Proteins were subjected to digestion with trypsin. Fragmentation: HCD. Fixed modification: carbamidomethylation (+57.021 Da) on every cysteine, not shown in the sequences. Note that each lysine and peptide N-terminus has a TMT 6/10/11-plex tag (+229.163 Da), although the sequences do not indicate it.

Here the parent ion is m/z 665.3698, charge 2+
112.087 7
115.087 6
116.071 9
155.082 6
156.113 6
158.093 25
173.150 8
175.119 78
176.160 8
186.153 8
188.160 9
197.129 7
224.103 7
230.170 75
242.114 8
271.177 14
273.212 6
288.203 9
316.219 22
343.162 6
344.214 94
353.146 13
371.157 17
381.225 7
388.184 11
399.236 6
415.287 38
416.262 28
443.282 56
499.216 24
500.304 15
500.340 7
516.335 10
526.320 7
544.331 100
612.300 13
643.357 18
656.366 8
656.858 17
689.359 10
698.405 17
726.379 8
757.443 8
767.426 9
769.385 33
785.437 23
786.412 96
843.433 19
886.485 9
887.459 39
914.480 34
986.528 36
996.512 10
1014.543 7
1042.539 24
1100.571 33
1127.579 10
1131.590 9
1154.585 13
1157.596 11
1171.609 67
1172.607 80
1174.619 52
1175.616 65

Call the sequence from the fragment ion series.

Converting the precursor at m/z 665.3698 (2+) to neutral mass gives 1328.725 Da.

y ions, from the C-terminus, starting at water plus a proton (19.018):
y1 175.119: +156.101 = R
y2 288.203: +113.084 = L/I
y3 416.262: +128.059 = Q
y? 689.359: +273.097 = a gap that may be C(+57.02) + L/I, or S + W (this step gives no order)
y? 786.412: +97.053 = P
y? 887.459: +101.047 = T
y? 986.528: +99.069 = V
Difference between MH+ and the last y ion: 343.20 = N with the terminal +229.16

b ladder from the N-terminus, baseline proton = 1.007:
b1 344.214: +343.207 = N with the terminal +229.16
b2 443.282: +99.068 = V
b3 544.331: +101.049 = T
b5 698.405: +154.074 = a gap that may be G + P (this step gives no order)
b6 785.437: +87.032 = S
b7 914.480: +129.043 = E
b8 1042.539: +128.059 = Q
How far from the last b ion to MH+ minus water? 269.18 = a gap that may be L/I + R (this step gives no order)

b 698.405 plus y 689.359 differs from the neutral mass plus two protons by 57.02 = G

The assignment is NVTPGSEQIR, and calculation gives its mass as 1328.725 Da. Telling L from I takes more than these masses.

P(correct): 99%
Matched peaks: 175.119 y1, 288.203 y2, 416.262 y3, 689.359 y6, 786.412 y7, 887.459 y8, 986.528 y9, 344.214 b1, 443.282 b2, 544.331 b3, 698.405 b5, 785.437 b6, 914.480 b7, 1042.539 b8, 158.093 y1-NH3, 271.177 y2-NH3, 399.236 y3-NH3, 769.385 y7-NH3, 526.320 b3-H2O, 767.426 b6-H2O, 316.219 a1, 415.287 a2, 516.335 a3, 757.443 a6, 886.485 a7, 1014.543 a8, 656.366 parent-H2O²⁺, 656.858 parent-NH3²⁺, 155.082 internal-PG, 224.103 internal-PGS-H2O, 242.114 internal-PGS, 343.162 internal-TPGS, 371.157 internal-PGSE, 499.216 internal-PGSEQ, 612.300 internal-PGSEQI, 112.087 imm R-NH3, 230.170 intact tag